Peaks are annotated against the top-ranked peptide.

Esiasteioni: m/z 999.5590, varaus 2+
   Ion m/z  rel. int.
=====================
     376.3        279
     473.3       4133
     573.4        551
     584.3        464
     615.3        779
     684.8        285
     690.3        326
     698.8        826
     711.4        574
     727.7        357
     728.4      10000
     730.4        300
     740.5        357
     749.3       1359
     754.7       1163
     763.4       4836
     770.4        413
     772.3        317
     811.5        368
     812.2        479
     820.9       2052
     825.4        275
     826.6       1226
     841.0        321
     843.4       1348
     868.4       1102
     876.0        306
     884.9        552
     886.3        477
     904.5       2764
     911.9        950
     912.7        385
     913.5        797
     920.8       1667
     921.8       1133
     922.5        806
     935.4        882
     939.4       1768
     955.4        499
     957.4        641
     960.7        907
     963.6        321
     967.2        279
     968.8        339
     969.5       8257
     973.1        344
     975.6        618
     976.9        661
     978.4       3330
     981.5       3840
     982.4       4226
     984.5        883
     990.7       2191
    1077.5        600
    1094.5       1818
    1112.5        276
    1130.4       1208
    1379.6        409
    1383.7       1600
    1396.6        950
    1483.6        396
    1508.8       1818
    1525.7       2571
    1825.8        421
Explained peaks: 376.3 -> y1 +K[+229.1629], 473.3 -> y2 +P, 730.4 -> y4 +QE, 904.5 -> y6 +SS, 1130.4 -> y8 +PE, 1383.7 -> y10 +PR, 770.4 -> y11++ +R, 615.3 -> b4, 868.4 -> b6 +PR, 1094.5 -> b8 +PE, 1396.6 -> b11 +SSQ, 698.8 -> b11++, 1525.7 -> b12 +E, 763.4 -> b12++, 584.3 -> y3-H2O, 1112.5 -> y8-H2O, 1077.5 -> b8-NH3, 1379.6 -> b11-NH3, 1508.8 -> b12-NH3, 990.7 -> prec-H2O++
Call: [+229.1629]-ASARPRPESSQEPK[+229.1629] - 0.99
PTMs: a TMT 6/10/11-plex tag on the N-terminus and a TMT 6/10/11-plex tag on K14
Elemental formula: C79[13C]8H146N24[15N]2O27
Monoisotopic mass: 1997.1060 Da
Intensity explained: 34%
Backbone bonds with an ion: 8 of 13
Protein: Protein bassoon (Bsn, O88737)
Residues: 891-904
Measured neutral mass: 1997.103 Da

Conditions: The sample derives from Mus musculus. Sample conditions: strain: C57BL/6J background; material: hippocampus; time: postnatal day 20; extract: total proteome (phospho-enrichment flow-through), high-pH reversed-phase fraction; tmt mix: 5 control and 5 Ndr1/2 double knockout hippocampi; fraction: high-pH fraction 4. Cleaved with trypsin. Which instrument and fragmentation? Orbitrap Eclipse and CID. Fragments were measured at unit resolution, so match them within 0.5 m/z.